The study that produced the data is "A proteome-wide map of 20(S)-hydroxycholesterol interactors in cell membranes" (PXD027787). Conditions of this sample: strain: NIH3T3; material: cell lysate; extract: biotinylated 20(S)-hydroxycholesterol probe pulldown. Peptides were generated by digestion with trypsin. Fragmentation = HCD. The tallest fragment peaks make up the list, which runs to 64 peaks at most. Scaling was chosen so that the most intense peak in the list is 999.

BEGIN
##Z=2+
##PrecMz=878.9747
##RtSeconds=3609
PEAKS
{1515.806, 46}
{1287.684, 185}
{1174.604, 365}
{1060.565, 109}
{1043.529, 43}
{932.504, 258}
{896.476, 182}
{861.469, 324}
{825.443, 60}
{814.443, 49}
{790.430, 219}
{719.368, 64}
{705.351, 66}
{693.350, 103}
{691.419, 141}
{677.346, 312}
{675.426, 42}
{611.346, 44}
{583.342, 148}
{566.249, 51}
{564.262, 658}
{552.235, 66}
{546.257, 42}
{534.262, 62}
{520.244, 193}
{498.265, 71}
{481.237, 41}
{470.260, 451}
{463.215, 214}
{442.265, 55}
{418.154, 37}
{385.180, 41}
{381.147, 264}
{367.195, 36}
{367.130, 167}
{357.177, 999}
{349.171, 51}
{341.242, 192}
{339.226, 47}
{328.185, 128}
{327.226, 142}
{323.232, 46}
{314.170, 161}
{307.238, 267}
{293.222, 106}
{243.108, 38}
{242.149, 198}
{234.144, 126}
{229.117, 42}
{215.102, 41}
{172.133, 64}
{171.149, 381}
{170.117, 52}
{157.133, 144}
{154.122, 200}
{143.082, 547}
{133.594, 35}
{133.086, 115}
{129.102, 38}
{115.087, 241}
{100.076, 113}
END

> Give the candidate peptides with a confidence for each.
[+43.0058]-VVDLLNQAALITNDSK (prob. 0.90)

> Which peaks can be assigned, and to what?
234.14 -> y2 +SK, 349.17 -> y3 +D, 463.22 -> y4 +N, 564.26 -> y5 +T, 677.35 -> y6 +I, 790.43 -> y7 +L, 861.47 -> y8 +A, 932.50 -> y9 +A, 1060.57 -> y10 +Q, 1174.60 -> y11 +N, 1287.68 -> y12 +L, 1515.81 -> y14 +DL, 143.08 -> b1 +[+43.0058]-V, 242.15 -> b2 +V, 357.18 -> b3 +D, 470.26 -> b4 +L, 583.34 -> b5 +L, 825.44 -> b7 +NQ, 896.48 -> b8 +A, 129.10 -> y1-H2O, 546.26 -> y5-H2O, 1043.53 -> y10-NH3, 115.09 -> a1, 442.27 -> a4, 215.10 -> internal VD, 229.12 -> internal DL, 243.11 -> internal NQ, 328.19 -> internal VDL, 385.18 -> internal NQAA, 418.15 -> internal TNDS

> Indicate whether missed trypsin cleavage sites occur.
No.

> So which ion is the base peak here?
The peak at m/z 357.177 comes from b3, that is, the first 3 residues (VVD), charge 1+.